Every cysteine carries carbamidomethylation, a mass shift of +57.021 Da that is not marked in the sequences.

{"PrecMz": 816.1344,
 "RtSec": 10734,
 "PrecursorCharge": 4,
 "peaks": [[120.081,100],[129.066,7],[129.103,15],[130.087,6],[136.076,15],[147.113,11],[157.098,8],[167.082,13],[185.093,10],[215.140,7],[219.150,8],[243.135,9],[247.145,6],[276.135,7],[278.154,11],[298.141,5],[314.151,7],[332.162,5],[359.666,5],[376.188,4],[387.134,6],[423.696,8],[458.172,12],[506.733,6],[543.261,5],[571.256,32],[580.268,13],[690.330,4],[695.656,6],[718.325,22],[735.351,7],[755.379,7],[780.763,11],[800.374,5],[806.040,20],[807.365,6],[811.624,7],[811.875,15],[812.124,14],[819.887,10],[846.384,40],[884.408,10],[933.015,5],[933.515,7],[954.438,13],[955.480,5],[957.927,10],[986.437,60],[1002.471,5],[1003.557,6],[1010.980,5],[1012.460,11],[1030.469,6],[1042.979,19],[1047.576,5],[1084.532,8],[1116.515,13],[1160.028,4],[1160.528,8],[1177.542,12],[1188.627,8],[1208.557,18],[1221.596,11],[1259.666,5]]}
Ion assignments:
147.113,y1 +K
278.154,y2 +M
755.379,y6
1084.532,y9 +ETV
1221.596,y10 +H
819.887,y14++
884.408,y15++ +E
957.927,y16++ +M[Oxidation]
986.437,y17++ +G
1042.979,y18++ +L
695.656,y18+++
1116.515,y19++ +F
1160.028,y20++ +S
1208.557,y21++ +P
806.040,y21+++
387.134,b3 +CPE
458.172,b4 +A
571.256,b5 +L
718.325,b6 +F
846.384,b7 +Q
1030.469,b9 +PS
1177.542,b10 +F
129.103,y1-H2O
130.087,y1-NH3
954.438,y17-CH4SO++
1010.980,y18-CH4SO++
1012.460,b9-H2O
543.261,a5
690.330,a6
1002.471,a9
811.624,p-H2O++++
811.875,p-NH3++++
157.098,int(PS-CO)
167.082,int(PS-H2O)
185.093,int(PS)
276.135,int(FQ)
298.141,int(PEA)
314.151,int(PSF-H2O)
332.162,int(PSF)
120.081,imm. F
136.076,imm. Y
812.124,p-NH3++++ iso1
1160.528,y20++ iso1
Peptide: CPEALFQPSFLGM[Oxidation]ESCGIHETVYNSIMK, probability 98%
Mods: oxidation on M13; Precursor mass error: +13.3 ppm; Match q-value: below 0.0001; Order not shown by the fragments: C1-E3, S15-I18, E20-V22, Y23-I26

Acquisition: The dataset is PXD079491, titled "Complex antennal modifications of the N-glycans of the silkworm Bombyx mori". Material from Bombyx mori was analysed. Cleaved with trypsin. Instrument: Q Exactive HF, HCD.